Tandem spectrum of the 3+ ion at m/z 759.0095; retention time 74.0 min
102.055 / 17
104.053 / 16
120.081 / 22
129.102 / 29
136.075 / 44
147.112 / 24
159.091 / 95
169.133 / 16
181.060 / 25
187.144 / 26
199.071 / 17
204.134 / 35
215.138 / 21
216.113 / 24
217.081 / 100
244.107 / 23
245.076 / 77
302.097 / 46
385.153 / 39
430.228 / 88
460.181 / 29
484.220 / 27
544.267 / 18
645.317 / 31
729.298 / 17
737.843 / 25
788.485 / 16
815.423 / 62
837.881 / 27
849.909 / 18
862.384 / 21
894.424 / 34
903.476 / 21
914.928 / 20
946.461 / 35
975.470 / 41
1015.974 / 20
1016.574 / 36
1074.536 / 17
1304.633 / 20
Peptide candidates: {"DEGWLAEHMM[Oxidation]IMGLTNPEGK": 0.50, "DEGWLAEHM[Oxidation]MIMGLTNPEGK": 0.50}
Same sequence; the site is what is uncertain.
From protein: phosphoenolpyruvate carboxykinase (GTP) (LOC116303070, A0A6P8IMW7); Precursor neutral mass: 2274.007 Da
Interpreted peaks (first sequence): y1 147.11 | y2 204.13 | y4 430.23 | y5 544.27 | y6 645.32 | y8 815.42 | y9 946.46 | y13++ 737.84 | y15++ 837.88 | y16++ 894.42 | y18++ 1015.97 | b2 245.08 | b3 302.10 | y1-H2O 129.10 | a2 217.08 | int LT-CO 187.14 | int LT 215.14 | int GW-CO 216.11 | int GW 244.11 | Imm-E 102.06 | Imm-M 104.05 | Imm-W 159.09

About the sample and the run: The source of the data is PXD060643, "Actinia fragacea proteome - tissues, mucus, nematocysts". The sample analysed here came from Actinia fragacea. Experimental condition: material: nematocysts; extract: SDT buffer protein extract, trypsin digest. The sample was digested using trypsin. Instrument = Q Exactive HF.